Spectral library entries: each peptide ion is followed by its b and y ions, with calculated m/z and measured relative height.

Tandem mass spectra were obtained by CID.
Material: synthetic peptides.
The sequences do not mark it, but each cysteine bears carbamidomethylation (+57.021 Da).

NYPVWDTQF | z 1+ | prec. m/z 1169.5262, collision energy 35
395.193/1.0% = y3
474.235/1.0% = b4
660.314/10.0% = b5
696.299/18.0% = y5
775.341/7.0% = b6
876.389/11.0% = b7
892.420/100.0% = y7
1004.447/35.0% = b8
1055.483/6.0% = y8

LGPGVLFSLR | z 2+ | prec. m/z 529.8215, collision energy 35
288.203/2.0% = y2
325.187/2.0% = b4
375.235/6.0% = y3
396.242/6.0% = y7^2
424.255/17.0% = b5
444.769/100.0% = y8^2
473.279/11.0% = y9^2
522.303/15.0% = y4
537.340/4.0% = b6
635.388/26.0% = y5
684.408/3.0% = b7
734.456/3.0% = y6
791.477/3.0% = y7
888.530/3.0% = y8
945.552/2.0% = y9

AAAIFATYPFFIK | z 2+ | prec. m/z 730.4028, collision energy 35
214.119/4.0% = b3
260.197/6.0% = y2
327.203/20.0% = b4
407.265/7.0% = y3
407.729/2.0% = y6^2
458.252/2.0% = y7^2
474.271/28.0% = b5
545.308/41.0% = b6
554.334/6.0% = y4
567.305/5.0% = y9^2
623.847/13.0% = y10^2
646.356/40.0% = b7
651.386/95.0% = y5
659.366/9.0% = y11^2
694.884/7.0% = y12^2
809.419/38.0% = b8
814.450/97.0% = y6
906.472/2.0% = b9
915.497/100.0% = y7
986.535/77.0% = y8
1053.540/4.0% = b10
1133.603/100.0% = y9
1200.609/9.0% = b11
1246.687/5.0% = y10
1313.693/11.0% = b12
1317.724/1.0% = y11

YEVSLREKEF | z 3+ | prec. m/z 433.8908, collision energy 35
166.086/1.0% = y1
276.637/1.0% = y4^2
293.113/15.0% = b2
454.745/9.0% = y7^2
504.280/100.0% = y8^2
567.793/1.0% = b9^2
568.801/20.0% = y9^2

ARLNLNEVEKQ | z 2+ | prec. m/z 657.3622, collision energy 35
228.146/2.0% = b2
275.171/14.0% = y2
341.230/2.0% = b3
404.214/9.0% = y3
406.225/3.0% = b7^2
455.272/5.0% = b4
503.282/8.0% = y4
520.280/2.0% = b9^2
543.793/2.0% = y9^2
568.357/11.0% = b5
584.328/5.0% = b10^2
632.325/5.0% = y5
682.399/8.0% = b6
746.368/4.0% = y6
811.442/30.0% = b7
859.452/2.0% = y7
910.510/64.0% = b8
973.495/1.0% = y8
1039.553/100.0% = b9
1086.579/3.0% = y9
1167.648/42.0% = b10

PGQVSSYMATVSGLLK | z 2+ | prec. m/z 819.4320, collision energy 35
260.197/3.9% = y2
283.140/33.8% = b3
373.281/2.6% = y3
382.208/20.8% = b4
394.747/1.3% = y8^2
430.302/11.7% = y4
460.268/5.2% = y9^2
469.241/10.4% = b5
517.334/24.7% = y5
541.799/7.8% = y10^2
556.273/6.5% = b6
585.315/3.9% = y11^2
616.403/19.5% = y6
628.831/9.1% = y12^2
678.366/6.5% = y13^2
717.451/37.7% = y7
719.336/16.9% = b7
742.395/7.8% = y14^2
770.906/29.9% = y15^2
788.488/74.0% = y8
850.376/14.3% = b8
919.528/57.1% = y9
921.413/13.0% = b9
1022.461/11.7% = b10
1082.591/46.8% = y10
1121.530/9.1% = b11
1169.623/53.2% = y11
1208.562/7.8% = b12
1256.656/100.0% = y12
1265.583/5.2% = b13
1355.724/28.6% = y13
1378.667/5.2% = b14
1491.751/7.8% = b15
1540.804/2.6% = y15

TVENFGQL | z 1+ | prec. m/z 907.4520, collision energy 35
317.182/2.9% = y3
330.166/2.9% = b3
444.209/20.6% = b4
464.250/19.1% = y4
578.293/39.7% = y5
591.277/85.3% = b5
648.299/19.1% = b6
707.336/57.4% = y6
776.357/100.0% = b7

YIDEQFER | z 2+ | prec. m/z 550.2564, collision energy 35
175.119/2.0% = y1
277.155/20.0% = b2
304.162/4.0% = y2
392.182/6.0% = b3
451.230/9.0% = y3
468.725/1.0% = y7^2
521.224/5.0% = b4
579.289/9.0% = y4
649.283/3.0% = b5
708.331/9.0% = y5
796.351/2.0% = b6
823.358/100.0% = y6
925.394/2.0% = b7
936.442/3.0% = y7

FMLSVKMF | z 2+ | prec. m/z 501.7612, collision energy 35
166.086/4.0% = y1
262.649/3.0% = y4^2
279.116/42.0% = b2
297.127/5.0% = y2
353.701/1.0% = b6^2
362.707/4.0% = y6^2
392.200/14.0% = b3
419.222/4.0% = b7^2
425.222/7.0% = y3
428.227/5.0% = y7^2
479.232/32.0% = b4
524.290/10.0% = y4
578.301/3.0% = b5
611.322/36.0% = y5
706.396/6.0% = b6
724.406/100.0% = y6
837.436/15.0% = b7
855.447/3.0% = y7

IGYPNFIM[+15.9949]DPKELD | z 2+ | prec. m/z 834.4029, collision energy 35
334.176/4.0% = b3
376.171/2.0% = y3
431.229/1.0% = b4
432.194/2.0% = y7^2
504.266/3.0% = y4
545.272/7.0% = b5
562.271/1.0% = y9^2
601.319/100.0% = y5
619.292/6.0% = y10^2
646.821/2.0% = b11^2
667.818/83.0% = y11^2
692.340/16.0% = b6
711.342/24.0% = b12^2
716.346/15.0% = y6
749.350/47.0% = y12^2
767.884/36.0% = b13^2
777.861/19.0% = y13^2
805.424/17.0% = b7
863.382/21.0% = y7
952.460/12.0% = b8
976.466/18.0% = y8
1067.487/67.0% = b9
1123.534/10.0% = y9
1164.539/1.0% = b10
1237.577/3.0% = y10
1292.634/3.0% = b11
1334.630/23.0% = y11

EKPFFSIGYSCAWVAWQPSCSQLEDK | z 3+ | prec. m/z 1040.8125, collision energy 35
502.266/2.0% = b4
504.266/2.0% = y4
532.240/5.0% = y9^2
596.269/1.0% = y10^2
632.325/1.0% = y5
649.334/3.0% = b5
689.309/3.0% = y11^2
719.357/4.0% = y6
724.827/4.0% = y12^2
736.366/1.0% = b6
774.362/4.0% = y13^2
787.361/2.0% = b13^2
836.895/4.0% = b14^2
849.451/4.0% = b7
867.401/3.0% = y14^2
872.414/7.0% = b15^2
879.388/4.0% = y7
902.920/1.0% = y15^2
906.472/2.0% = b8
965.453/10.0% = b16^2
966.420/5.0% = y8
1026.451/4.0% = y17^2
1029.483/26.0% = b17^2
1063.472/100.0% = y9
1069.535/3.0% = b9
1078.009/1.0% = b18^2
1107.983/1.0% = y18^2
1121.525/2.0% = b19^2
1136.494/4.0% = y19^2
1156.567/1.0% = b10
1191.531/18.0% = y10
1193.036/8.0% = y20^2
1201.540/2.0% = b20^2
1236.552/2.0% = y21^2
1309.086/2.0% = b22^2
1310.086/1.0% = y22^2
1316.598/3.0% = b11
1365.628/3.0% = b23^2
1377.610/14.0% = y11
1387.635/2.0% = b12
1430.149/2.0% = b24^2
1432.146/4.0% = y24^2
1448.647/16.0% = y12
1487.662/4.0% = b25^2
1547.716/3.0% = y13
1573.714/3.0% = b13
1672.783/6.0% = b14
1743.820/3.0% = b15
1929.899/2.0% = b16

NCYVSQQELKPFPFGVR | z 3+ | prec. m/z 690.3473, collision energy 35
275.081/9.0% = b2
410.229/3.0% = y7^2
438.144/11.0% = b3
474.277/4.0% = y8^2
530.819/2.0% = y9^2
537.213/5.0% = b4
575.330/4.0% = y5
595.340/2.0% = y10^2
625.795/1.0% = b10^2
659.369/4.0% = y11^2
723.399/4.0% = y12^2
766.915/47.0% = y13^2
816.449/47.0% = y14^2
819.451/14.0% = y7
898.427/100.0% = b15^2
1122.488/2.0% = b9

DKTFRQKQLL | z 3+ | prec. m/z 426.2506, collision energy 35
132.102/5.0% = y1
244.129/5.0% = b2
245.186/6.0% = y2
324.677/2.0% = b5^2
345.177/10.0% = b3
373.245/25.0% = y3
388.706/100.0% = b6^2
393.253/1.0% = y6^2
452.754/9.0% = b7^2
466.787/9.0% = y7^2
516.783/91.0% = b8^2
573.325/28.0% = b9^2
581.359/4.0% = y9^2

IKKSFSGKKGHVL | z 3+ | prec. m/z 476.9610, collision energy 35
231.170/3.3% = y2
242.186/8.7% = b2
370.281/2.2% = b3
413.251/2.2% = y8^2
425.251/3.3% = y4
438.769/2.2% = b8^2
457.313/5.4% = b4
486.785/2.2% = y9^2
530.301/23.9% = y10^2
531.327/3.3% = b10^2
553.346/5.4% = y5
594.348/100.0% = y11^2
599.856/22.8% = b11^2
604.382/2.2% = b5
649.391/13.0% = b12^2
658.396/48.9% = y12^2